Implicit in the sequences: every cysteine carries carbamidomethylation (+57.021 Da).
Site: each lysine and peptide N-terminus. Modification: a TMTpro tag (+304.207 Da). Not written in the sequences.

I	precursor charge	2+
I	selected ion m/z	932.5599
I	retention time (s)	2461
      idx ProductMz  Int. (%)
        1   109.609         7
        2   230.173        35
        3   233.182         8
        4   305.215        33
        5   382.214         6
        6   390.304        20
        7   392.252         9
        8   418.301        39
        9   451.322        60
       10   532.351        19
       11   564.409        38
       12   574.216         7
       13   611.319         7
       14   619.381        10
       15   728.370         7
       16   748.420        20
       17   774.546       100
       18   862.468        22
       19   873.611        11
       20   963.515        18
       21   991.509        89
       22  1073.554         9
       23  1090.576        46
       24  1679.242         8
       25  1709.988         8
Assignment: INSENEVPILK, 99%
Modifications: only the fixed ones
Elemental formula: C71[13C]14H144N16[15N]4O25
Calculated mass: 1863.0963 Da
Precursor mass error: +4.8 ppm
Bond coverage: 9 of 10
Protein match: Centrosomal protein of 170 kDa protein B (Cep170b, Q80U49)
Protein's organism: Mus musculus
Observed mass: 1863.105 Da
Order not shown by the fragments: P8-I9
Annotated peaks: [(305.215, "cleaved tag"), (390.304, "a1"), (418.301, "b1"), (451.322, "y1"), (532.351, "b2"), (564.409, "y2"), (619.381, "b3"), (748.420, "b4"), (774.546, "y4"), (862.468, "b5"), (873.611, "y5"), (963.515, "a6"), (991.509, "b6"), (1073.554, "b7-NH3"), (1090.576, "b7")]

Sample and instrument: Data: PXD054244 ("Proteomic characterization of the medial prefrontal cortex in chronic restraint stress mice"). organism=Mus musculus. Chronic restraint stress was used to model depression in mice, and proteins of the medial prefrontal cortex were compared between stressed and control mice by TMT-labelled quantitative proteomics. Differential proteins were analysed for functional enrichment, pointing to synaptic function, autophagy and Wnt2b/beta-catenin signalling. The sample: material: medial prefrontal cortex. The protease here was trypsin. The experiment used Orbitrap Fusion Lumos as its mass spectrometer.